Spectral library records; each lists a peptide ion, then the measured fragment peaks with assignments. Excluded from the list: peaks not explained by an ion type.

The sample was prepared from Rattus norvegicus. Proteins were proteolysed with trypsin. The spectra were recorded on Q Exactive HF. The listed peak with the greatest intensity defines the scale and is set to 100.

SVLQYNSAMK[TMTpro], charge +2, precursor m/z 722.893
136.08 14 imm Y
159.11 52 a2
187.11 61 b2
242.15 69 LQ internal
264.13 11 QY-CO internal
273.12 6 NSA internal
278.11 6 YN internal
292.13 8 QY internal
300.19 27 b3
305.21 22 tag ion
365.14 7 YNS internal
428.25 10 b4
451.32 100 y1
582.36 92 y2
653.40 61 y3
740.43 76 y4
836.46 6 y5-H2O
837.45 17 y5-NH3
854.47 79 y5
1000.51 15 y6-NH3
1017.54 71 y6
1127.58 11 y7-H2O
1128.57 11 y7-NH3
1145.59 9 y7
Reliability: 99%

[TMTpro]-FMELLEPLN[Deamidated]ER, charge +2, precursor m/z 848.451
120.08 9 imm F
158.09 2 y1-NH3
175.12 20 y1
286.15 3 y2-H2O
287.14 3 y2-NH3
304.16 100 y2
305.21 7 tag ion
401.18 2 y3-H2O
402.16 3 y3-NH3
419.19 12 y3
424.29 4 a1
452.28 10 b1
583.32 5 b2
612.30 4 y5-NH3
629.33 18 y5
684.37 3 a3
712.37 19 b3
797.46 3 a4
825.45 21 b4
871.45 3 y7
910.54 2 a5
938.53 16 b5
984.53 7 y8
1039.58 2 a6
1067.58 26 b6
1113.58 3 y9
1244.62 5 y10
1392.74 7 b9
1695.90 45 parent
Reliability: 99%

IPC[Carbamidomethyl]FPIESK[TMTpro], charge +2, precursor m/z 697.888
120.08 21 imm F
183.15 39 a2
211.14 25 b2
305.21 38 tag ion
340.19 8 PIE internal
353.16 9 b3-H2O
371.17 50 b3
405.16 45 PC[Carbamidomethyl]F internal
451.32 57 y1
490.25 20 a4
518.24 17 b4
538.35 74 y2
649.38 11 y3-H2O
667.40 97 y3
780.48 16 y4
877.53 100 y5
Reliability: 99%

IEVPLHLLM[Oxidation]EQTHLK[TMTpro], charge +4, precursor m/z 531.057
110.07 100 imm H
169.13 5 VP-CO internal
197.13 9 VP internal
201.12 20 EV-CO internal
215.14 52 a2
223.16 14 LH-CO internal
229.12 7 EV internal
243.13 49 b2
251.15 26 LH internal
305.21 7 tag ion
348.20 19 PLH internal
364.23 7 LHL internal
447.27 5 VPLH internal
451.32 77 y1
461.29 9 PLHL internal
564.40 54 y2
574.37 7 PLHLL internal
701.46 42 y3
802.51 21 y4
930.57 6 y5
1059.61 14 y6
1142.65 20 y7-CH4SO
1206.65 13 y7
1255.73 39 y8-CH4SO
1319.73 33 y8
1368.82 37 y9-CH4SO
1432.82 39 y9
1505.88 51 y10-CH4SO
1551.86 8 y10-H2O
1569.88 65 y10
1618.97 12 y11-CH4SO
1682.96 14 y11
1716.01 26 y12-CH4SO
1762.00 5 y12-H2O
1780.01 33 y12
1815.08 5 y13-CH4SO
Reliability: 98%